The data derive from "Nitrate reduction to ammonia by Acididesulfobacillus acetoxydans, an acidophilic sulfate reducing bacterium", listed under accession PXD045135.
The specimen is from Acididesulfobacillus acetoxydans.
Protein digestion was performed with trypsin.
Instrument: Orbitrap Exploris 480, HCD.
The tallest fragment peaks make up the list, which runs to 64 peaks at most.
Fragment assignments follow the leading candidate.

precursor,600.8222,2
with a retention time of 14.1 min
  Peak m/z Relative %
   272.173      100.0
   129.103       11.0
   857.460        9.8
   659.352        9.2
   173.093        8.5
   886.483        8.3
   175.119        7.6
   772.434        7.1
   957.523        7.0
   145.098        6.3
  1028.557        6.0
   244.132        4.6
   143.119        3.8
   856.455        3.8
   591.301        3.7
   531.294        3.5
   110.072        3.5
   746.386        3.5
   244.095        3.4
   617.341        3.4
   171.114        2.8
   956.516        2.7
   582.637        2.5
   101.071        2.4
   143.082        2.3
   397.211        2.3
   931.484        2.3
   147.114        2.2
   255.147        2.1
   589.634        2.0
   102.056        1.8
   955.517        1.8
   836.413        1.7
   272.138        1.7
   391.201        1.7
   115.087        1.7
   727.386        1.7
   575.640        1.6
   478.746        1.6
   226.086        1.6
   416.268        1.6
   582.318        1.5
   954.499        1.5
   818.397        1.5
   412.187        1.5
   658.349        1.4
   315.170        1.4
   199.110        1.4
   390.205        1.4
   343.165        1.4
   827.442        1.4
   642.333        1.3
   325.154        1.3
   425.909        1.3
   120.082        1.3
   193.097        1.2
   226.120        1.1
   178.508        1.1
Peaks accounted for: 101.071 (imm Q), 145.098 (a2), 173.093 (b2), 175.119 (y1), 226.120 (b3-H2O), 244.132 (b3), 315.170 (b4), 412.187 (b5-NH3), 416.268 (y3), 531.294 (y4), 642.333 (y5-NH3), 659.352 (y5), 772.434 (y6), 886.483 (y7), 957.523 (y8), 1028.557 (y9)
Candidates, best first: {"TAAANLQDQIR": 0.99}
Mods: none
Chemical formula: C49H85N17O18
Monoisotopic mass: 1199.6258 Da
Mass error: +3.3 ppm
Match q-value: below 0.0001
Protein: histidine kinase (DEACI_2793, A0A8S0WRL8)
Taxon: Acididesulfobacillus acetoxydans
Residues whose order the peaks leave open: T1-A2, Q9-I10